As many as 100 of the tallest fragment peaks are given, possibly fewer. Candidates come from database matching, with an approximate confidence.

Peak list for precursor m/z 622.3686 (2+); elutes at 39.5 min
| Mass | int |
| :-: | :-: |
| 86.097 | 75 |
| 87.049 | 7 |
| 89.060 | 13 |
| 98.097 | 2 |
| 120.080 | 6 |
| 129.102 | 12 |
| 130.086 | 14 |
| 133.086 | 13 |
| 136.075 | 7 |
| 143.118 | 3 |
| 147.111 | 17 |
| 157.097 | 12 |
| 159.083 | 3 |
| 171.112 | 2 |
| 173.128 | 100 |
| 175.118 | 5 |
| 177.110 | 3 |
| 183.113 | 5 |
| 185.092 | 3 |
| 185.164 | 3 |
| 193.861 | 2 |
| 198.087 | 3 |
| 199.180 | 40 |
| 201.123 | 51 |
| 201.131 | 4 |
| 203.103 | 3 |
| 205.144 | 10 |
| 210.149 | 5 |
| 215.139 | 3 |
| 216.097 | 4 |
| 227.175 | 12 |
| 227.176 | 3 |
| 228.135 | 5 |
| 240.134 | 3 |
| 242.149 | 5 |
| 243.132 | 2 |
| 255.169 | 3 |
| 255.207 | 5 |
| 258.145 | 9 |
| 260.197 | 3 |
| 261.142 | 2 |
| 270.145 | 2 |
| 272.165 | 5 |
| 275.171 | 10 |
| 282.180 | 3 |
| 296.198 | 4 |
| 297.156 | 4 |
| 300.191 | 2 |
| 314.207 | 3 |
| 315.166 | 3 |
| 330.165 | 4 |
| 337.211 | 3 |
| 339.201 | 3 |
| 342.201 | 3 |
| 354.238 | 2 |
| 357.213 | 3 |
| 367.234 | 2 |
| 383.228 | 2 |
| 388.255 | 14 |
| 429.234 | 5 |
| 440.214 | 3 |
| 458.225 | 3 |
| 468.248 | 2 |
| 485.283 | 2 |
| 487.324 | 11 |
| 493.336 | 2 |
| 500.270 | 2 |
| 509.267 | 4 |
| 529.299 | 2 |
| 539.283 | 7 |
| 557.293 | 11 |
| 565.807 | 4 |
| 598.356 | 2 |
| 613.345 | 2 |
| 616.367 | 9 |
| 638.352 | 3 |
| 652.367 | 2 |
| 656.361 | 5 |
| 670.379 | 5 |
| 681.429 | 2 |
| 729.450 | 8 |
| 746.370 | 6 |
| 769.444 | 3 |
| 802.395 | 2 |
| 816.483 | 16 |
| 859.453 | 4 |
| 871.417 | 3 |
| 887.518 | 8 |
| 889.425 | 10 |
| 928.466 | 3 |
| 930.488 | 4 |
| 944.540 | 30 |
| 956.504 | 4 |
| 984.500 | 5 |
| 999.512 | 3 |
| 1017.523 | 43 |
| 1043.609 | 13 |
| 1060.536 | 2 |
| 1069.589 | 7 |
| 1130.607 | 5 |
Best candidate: SIVGASLEVIQK
Confidence: very strong, 99%
Matched intensity: 57% | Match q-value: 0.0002 | Observed mass: 1242.723 Da | Residues the ladder does not order: S1-I2
Explained peaks:
173.128	a2
86.097	immonium L/I
201.123	b2
944.540	y9
147.111	y1
816.483	y7
130.086	y1-NH3
388.255	y3
1043.609	y10
129.102	y1-H2O
157.097	int(VG)
487.324	y4
275.171	y2
258.145	y2-NH3
616.367	y5
887.518	y8
729.450	y6
183.113	b2-H2O
228.135	int(VGA)
242.149	int(IQ)
429.234	int(SLEV)
330.165	int(SLE)
216.097	int(GAS)
342.201	int(LEV)
198.087	int(GAS-H2O)
282.180	b3-H2O
339.201	b4-H2O
357.213	b4
315.166	int(VGAS)
215.139	int(LE-CO)
300.191	b3
243.132	int(LE)
598.356	y5-H2O

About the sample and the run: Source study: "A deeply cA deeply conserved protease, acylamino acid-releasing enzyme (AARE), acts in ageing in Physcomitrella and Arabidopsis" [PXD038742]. The study examines the role of acylamino acid-releasing enzymes (AARE), proteases acting on oxidized proteins, in plant ageing in the moss Physcomitrella and in Arabidopsis. Proteomics here covers immunoprecipitations of Citrine-tagged PpAARE isoforms from Physcomitrella protonema to identify the tagged protein and its interaction partners, including other AARE isoforms. Digestion protease: trypsin. Data were collected on Q Exactive.